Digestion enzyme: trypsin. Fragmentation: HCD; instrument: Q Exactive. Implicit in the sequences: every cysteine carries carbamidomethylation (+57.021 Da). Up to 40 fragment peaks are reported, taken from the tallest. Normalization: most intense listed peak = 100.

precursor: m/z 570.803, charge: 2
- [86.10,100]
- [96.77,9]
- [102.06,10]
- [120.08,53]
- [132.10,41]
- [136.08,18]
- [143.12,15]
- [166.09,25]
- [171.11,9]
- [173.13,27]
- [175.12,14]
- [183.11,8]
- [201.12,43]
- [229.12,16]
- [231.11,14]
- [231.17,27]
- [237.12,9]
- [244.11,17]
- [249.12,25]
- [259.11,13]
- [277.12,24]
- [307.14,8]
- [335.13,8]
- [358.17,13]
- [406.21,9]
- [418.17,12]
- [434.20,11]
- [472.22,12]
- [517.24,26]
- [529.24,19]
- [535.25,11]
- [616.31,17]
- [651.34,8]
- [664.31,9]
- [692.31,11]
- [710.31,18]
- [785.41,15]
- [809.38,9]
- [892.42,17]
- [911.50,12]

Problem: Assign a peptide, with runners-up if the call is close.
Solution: EFVGGGYVTVL [99%]

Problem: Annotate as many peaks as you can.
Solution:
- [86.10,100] immonium L/I
- [96.77,9] n/a
- [102.06,10] a1
- [120.08,53] immonium F
- [132.10,41] y1
- [136.08,18] immonium Y
- [143.12,15] n/a
- [166.09,25] n/a
- [171.11,9] n/a
- [173.13,27] int. VT-CO
- [175.12,14] n/a
- [183.11,8] int. VT-H2O
- [201.12,43] int. VT
- [229.12,16] n/a
- [231.11,14] n/a
- [231.17,27] y2
- [237.12,9] n/a
- [244.11,17] n/a
- [249.12,25] a2
- [259.11,13] b2-H2O
- [277.12,24] b2
- [307.14,8] n/a
- [335.13,8] int. GGGY
- [358.17,13] b3-H2O
- [406.21,9] n/a
- [418.17,12] n/a
- [434.20,11] n/a
- [472.22,12] b5-H2O
- [517.24,26] n/a
- [529.24,19] b6-H2O
- [535.25,11] n/a
- [616.31,17] n/a
- [651.34,8] n/a
- [664.31,9] n/a
- [692.31,11] b7-H2O
- [710.31,18] b7
- [785.41,15] n/a
- [809.38,9] b8
- [892.42,17] b9-H2O
- [911.50,12] n/a

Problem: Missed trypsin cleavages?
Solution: It has none.

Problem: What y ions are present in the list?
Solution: y1 and y2.

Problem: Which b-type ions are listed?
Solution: b2, b7 and b8.